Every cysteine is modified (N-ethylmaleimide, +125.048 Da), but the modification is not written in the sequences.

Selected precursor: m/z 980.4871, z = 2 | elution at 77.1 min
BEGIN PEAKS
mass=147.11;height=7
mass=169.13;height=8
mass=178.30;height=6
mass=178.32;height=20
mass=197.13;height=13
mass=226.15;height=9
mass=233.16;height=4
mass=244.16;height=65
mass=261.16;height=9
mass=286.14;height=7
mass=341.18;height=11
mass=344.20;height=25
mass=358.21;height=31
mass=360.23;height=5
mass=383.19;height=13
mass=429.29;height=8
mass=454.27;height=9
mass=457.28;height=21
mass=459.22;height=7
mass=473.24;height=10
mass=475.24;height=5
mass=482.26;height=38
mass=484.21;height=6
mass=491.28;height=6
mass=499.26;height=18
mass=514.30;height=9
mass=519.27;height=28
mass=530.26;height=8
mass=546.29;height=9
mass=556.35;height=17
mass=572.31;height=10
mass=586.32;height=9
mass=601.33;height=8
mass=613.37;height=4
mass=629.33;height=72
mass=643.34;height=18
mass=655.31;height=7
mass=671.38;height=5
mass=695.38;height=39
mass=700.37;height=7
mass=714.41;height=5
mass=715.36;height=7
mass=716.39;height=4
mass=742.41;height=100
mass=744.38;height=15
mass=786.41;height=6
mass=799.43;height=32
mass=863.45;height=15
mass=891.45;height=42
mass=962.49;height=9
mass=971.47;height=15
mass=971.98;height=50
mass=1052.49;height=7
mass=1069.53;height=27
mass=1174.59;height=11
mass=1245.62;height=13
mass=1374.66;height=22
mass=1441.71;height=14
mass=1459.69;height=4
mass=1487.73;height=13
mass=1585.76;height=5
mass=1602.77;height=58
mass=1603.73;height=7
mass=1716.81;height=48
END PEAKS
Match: RNTFPQFPWAELDNPK - confident
Formula: C91H130N24O25 | Bonds covered: 10 of 15 | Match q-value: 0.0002 | Observed mass: 1958.960 Da | Residues whose order the peaks leave open: R1-F4, P5-Q6, P8-W9
Assignments:
147.11 → y(1)+
244.16 → y(2)+
358.21 → y(3)+
473.24 → y(4)+
586.32 → y(5)+
715.36 → y(6)+
786.41 → y(7)+
1069.53 → y(9)+
1441.71 → y(12)+
519.27 → b(4)+
744.38 → b(6)+
891.45 → b(7)+
1174.59 → b(9)+
1245.62 → b(10)+
1374.66 → b(11)+
1602.77 → b(13)+
1716.81 → b(14)+
226.15 → y(2)-H2O+
341.18 → y(3)-NH3+
863.45 → a(7)+
971.98 → precursor-NH3++
484.21 → int. PWAE

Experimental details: Species in the dataset: Yarrowia lipolytica and Rhodotorula toruloides. Experimental condition: strain: IFO0880; material: cells; method: label-free data-dependent acquisition, Orbitrap Fusion Lumos. Proteins were subjected to digestion with trypsin. Note that fragmentation was by HCD.